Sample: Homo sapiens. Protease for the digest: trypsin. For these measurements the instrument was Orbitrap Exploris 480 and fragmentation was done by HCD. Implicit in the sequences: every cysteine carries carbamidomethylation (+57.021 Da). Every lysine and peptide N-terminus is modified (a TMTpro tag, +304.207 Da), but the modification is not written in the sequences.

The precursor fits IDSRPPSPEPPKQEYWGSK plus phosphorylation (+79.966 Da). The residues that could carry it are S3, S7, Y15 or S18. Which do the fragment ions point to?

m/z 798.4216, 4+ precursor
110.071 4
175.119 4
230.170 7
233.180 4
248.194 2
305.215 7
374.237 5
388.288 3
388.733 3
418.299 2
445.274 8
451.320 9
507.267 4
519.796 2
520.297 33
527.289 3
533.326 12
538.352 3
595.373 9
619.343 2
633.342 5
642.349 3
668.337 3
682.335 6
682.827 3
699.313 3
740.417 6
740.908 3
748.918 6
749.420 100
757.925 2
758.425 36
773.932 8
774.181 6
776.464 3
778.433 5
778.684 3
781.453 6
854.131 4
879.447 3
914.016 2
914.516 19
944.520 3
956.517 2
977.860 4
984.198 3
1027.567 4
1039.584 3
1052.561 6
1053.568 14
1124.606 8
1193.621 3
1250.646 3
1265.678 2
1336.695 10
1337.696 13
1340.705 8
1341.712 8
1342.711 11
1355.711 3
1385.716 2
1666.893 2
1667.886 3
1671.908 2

The modified site is S7, giving IDSRPPS(ph)PEPPKQEYWGSK. b4^2+ at 388.733 and b4 at 776.464 can be explained by S7 but not by S3. S7 accounts for b9^2+ at 682.335, y10^2+ at 914.516 and y12^2+ at 1027.567, which Y15 cannot do. The evidence from y3 at 595.373, y4 at 781.453 and y10^2+ at 914.516 fits S7 and not S18.

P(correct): 99%
Assignments: [(305.215, "intact tag"), (388.733, "b4^2+"), (418.299, "b1"), (451.320, "y1"), (520.297, "b7-H3PO4^2+"), (533.326, "b2"), (538.352, "y2"), (595.373, "y3"), (633.342, "b9-H3PO4^2+"), (682.335, "b9^2+"), (773.932, "parent-H3PO4^4+"), (774.181, "parent-H3PO4^4+ isotope"), (776.464, "b4"), (781.453, "y4"), (914.516, "y10^2+"), (944.520, "y5"), (1027.567, "y12^2+"), (1039.584, "b7-H3PO4"), (1265.678, "b9-H3PO4")]